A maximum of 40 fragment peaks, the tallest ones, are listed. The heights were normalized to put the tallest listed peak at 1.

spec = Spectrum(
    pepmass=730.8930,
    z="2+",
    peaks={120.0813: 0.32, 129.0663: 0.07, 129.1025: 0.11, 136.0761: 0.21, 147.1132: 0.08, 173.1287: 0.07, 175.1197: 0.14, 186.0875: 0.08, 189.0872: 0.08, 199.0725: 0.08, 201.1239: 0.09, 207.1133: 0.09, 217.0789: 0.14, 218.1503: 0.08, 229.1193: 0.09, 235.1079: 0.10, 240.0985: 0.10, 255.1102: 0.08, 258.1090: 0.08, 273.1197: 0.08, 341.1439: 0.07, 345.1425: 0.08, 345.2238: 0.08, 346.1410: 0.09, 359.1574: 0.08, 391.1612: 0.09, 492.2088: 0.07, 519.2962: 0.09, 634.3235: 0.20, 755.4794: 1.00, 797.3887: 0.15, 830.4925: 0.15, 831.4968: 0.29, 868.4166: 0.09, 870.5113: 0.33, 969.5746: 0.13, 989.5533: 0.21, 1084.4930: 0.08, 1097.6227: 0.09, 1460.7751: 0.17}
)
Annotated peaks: 175.12 (y1 +R) | 345.22 (y3 +GL) | 755.48 (y7) | 870.51 (y8 +D) | 969.57 (y9 +V) | 1097.62 (y10 +Q) | 235.11 (b2 +FS) | 492.21 (b4 +EQ) | 346.14 (b3-H2O) | 207.11 (a2) | 1460.78 (precursor) | 173.13 (int(SL-CO)) | 201.12 (int(SL)) | 240.10 (int(EQ-H2O)) | 258.11 (int(EQ)) | 345.14 (int(SEQ)) | 120.08 (immonium F)
Call: FSEQVDPSLLGLR
Certainty: secure
Lower-ranked matches: none found
PTMs: none
Molecular formula: C65H105N17O21
Mass error: +3.0 ppm
Share of listed intensity explained: 53%
Backbone bonds with an ion: 7 of 12
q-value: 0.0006
From protein: Uncharacterized protein (SMACR_01089, A0A8S8ZFK4)
Residues: 363-375
Organism: Sordaria macrospora
Order taken from the database: F1-S2, P7-L10, G11-L12

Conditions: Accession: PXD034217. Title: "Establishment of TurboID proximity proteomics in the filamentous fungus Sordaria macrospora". The sample was taken from Sordaria macrospora. Sample details: material: mycelium; medium: Sordaria Westergaard's medium with 50 nM biotin and 40 mg/L arginine; time: 4 days growth; treatment: biotin boost 10 µM, 30 min; extract: biotin affinity purification (Strep-Tactin). Digestion of the proteins employed trypsin. Instrument used: Q Exactive HF. Fragments with a clear isotope pattern were recalculated as singly charged ions.